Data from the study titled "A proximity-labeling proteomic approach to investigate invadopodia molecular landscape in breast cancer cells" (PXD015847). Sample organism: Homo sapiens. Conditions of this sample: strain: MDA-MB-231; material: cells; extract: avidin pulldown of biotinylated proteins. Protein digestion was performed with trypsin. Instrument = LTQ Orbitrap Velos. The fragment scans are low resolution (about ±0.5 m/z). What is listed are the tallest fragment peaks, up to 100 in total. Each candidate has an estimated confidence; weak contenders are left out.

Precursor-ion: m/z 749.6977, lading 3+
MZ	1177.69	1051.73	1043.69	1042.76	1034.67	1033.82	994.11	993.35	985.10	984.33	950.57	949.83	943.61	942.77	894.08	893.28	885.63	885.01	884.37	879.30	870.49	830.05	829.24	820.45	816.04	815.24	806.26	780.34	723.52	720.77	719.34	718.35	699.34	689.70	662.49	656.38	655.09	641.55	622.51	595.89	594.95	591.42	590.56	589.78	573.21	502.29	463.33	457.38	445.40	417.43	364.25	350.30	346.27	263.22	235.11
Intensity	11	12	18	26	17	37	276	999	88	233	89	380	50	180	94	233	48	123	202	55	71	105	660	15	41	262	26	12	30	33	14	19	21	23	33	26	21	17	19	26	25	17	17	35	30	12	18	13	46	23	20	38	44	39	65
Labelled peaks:
| m/z | ion |
|---|---|
| 993.35 | y17++ |
| 829.24 | y14++ |
| 893.28 | y15++ |
| 984.33 | y17-H2O++ or y17-NH3++ |
| 942.77 | y16++ |
| 235.11 | a2 |
| 346.27 | b3-H2O |
| 263.22 | b2 |
| 662.49 | y17+++ |
| 573.21 | b5-H2O |
| 595.89 | y15+++ |
Best candidate: YVTVQPYTS(fo)QSKDEIGFEK
Reliability: 20%
Other candidates: YVTVQPYT(fo)SQSKDEIGFEK (10%); YVTVQPYTSQS(fo)KDEIGFEK (5%); none of these (65%)
Precursor neutral mass: 2246.071 Da